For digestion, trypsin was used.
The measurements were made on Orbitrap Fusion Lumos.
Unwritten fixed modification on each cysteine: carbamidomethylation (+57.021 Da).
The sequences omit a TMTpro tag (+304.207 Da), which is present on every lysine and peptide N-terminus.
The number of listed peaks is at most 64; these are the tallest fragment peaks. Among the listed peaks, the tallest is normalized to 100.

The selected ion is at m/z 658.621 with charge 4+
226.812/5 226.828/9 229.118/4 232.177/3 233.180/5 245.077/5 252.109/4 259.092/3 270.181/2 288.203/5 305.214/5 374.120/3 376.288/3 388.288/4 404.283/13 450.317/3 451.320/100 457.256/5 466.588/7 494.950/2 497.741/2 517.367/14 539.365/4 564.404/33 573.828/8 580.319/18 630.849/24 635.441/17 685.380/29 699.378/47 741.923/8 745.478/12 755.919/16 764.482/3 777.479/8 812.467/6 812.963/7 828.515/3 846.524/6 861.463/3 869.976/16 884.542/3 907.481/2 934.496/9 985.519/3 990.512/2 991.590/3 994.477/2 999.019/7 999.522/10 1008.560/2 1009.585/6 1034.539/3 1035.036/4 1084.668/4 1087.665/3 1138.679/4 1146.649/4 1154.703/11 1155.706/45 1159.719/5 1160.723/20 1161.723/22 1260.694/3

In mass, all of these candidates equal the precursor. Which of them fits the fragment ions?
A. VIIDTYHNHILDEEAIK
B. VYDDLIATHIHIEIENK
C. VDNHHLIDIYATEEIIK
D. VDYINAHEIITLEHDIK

The answer is VIIDTYHNHILDEEAIK, option A. The b and y ions that match come to 23 for A, 2 for B, 5 for C and 4 for D.

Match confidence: secure
Peak annotations:
229.118 int ID
245.077 int DE
252.109 int HN
259.092 int EE
305.214 intact tag
374.120 int DEE
376.288 a1
404.283 b1
451.320 y1
466.588 b9+++
517.367 b2
564.404 y2
573.828 b7++
580.319 b12+++
630.849 b8++
635.441 y3
699.378 b9++
745.478 b4
755.919 b10++
764.482 y4
812.467 b11++
812.963 b11++ isotope
828.515 b5-H2O
846.524 b5
861.463 b12-NH3++
869.976 b12++
934.496 b13++
990.512 b14-NH3++
999.019 b14++
999.522 b14++ isotope
1008.560 y6
1009.585 b6
1034.539 b15++
1035.036 b15++ isotope
1146.649 b7
1260.694 b8